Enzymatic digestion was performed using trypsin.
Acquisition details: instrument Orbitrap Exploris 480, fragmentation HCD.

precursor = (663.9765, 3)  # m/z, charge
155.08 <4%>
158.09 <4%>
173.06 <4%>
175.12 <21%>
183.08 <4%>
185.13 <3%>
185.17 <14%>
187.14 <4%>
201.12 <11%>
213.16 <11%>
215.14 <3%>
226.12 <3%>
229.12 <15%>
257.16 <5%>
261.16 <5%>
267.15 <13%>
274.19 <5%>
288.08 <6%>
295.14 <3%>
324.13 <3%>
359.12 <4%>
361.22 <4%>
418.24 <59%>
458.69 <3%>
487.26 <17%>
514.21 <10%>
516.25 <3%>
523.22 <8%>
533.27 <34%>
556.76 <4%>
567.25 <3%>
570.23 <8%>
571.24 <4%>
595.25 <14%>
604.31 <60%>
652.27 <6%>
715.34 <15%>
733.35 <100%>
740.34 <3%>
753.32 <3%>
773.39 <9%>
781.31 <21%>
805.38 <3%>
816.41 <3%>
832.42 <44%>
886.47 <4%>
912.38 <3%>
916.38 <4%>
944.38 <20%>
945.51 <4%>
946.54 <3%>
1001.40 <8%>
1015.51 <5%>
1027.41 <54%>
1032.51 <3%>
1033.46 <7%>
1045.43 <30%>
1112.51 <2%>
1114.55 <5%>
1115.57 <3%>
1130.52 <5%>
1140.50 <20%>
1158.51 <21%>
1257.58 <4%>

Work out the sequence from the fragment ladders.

Since the precursor at m/z 663.9765 has charge 3+, its neutral mass is 1988.908 Da.

Reading the y ions from the C-terminus, with water plus a proton (19.018) as the start:
y1 175.12: +156.10 = R
y2 274.19: +99.07 = V
y3 361.22: +87.03 = S
y4 418.24: +57.02 = G
y5 533.27: +115.03 = D
y6 604.31: +71.04 = A
y7 733.35: +129.04 = E
y8 832.42: +99.07 = V
y9 945.51: +113.09 = L/I
The gap from the last y ion to the whole peptide (MH+) is 1044.40, which corresponds to an open gap

b series, reading in from the N-terminus, initial value a proton (1.007):
b2 173.06: +172.05 = a gap that could be D + G
b3 288.08: +115.02 = D
b4 359.12: +71.04 = A
b6 595.25: +236.13 = a gap that could be H + V
b7 652.27: +57.02 = G
b8 781.31: +129.04 = E
b9 944.38: +163.07 = Y
b10 1045.43: +101.05 = T
b11 1158.51: +113.08 = L/I
b12 1257.58: +99.07 = V

Partial sequence: [gap 172.05]DA[gap 236.13]GEYTLVEADGSVR. Mass does not tell L from I, so L stands for either.

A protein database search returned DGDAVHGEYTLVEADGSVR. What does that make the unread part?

DG weighs 172.048, for the gap of 172.05.
VH weighs 236.127, for the gap of 236.13.
The peptide's calculated mass is 1988.908 Da.

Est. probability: 99%
Labelled peaks: y1-NH3 at 158.09, b2 at 173.06, y1 at 175.12, internal LV-CO at 185.17, internal TL-CO at 187.14, internal VE-CO at 201.12, internal LV at 213.16, internal TL at 215.14, internal VE at 229.12, y2-NH3 at 257.16, y2 at 274.19, b3 at 288.08, internal HGE at 324.13, b4 at 359.12, y3 at 361.22, y4 at 418.24, b10-H2O++ at 514.21, y5-NH3 at 516.25, b10++ at 523.22, y5 at 533.27, a6 at 567.25, b6 at 595.25, y6 at 604.31, b7 at 652.27, y7-H2O at 715.34, y7 at 733.35, a8 at 753.32, b8 at 781.31, y8 at 832.42, a9 at 916.38, b9 at 944.38, y9 at 945.51, b10-H2O at 1027.41, b10 at 1045.43, a11 at 1130.52, b11-H2O at 1140.50, b11 at 1158.51, b12 at 1257.58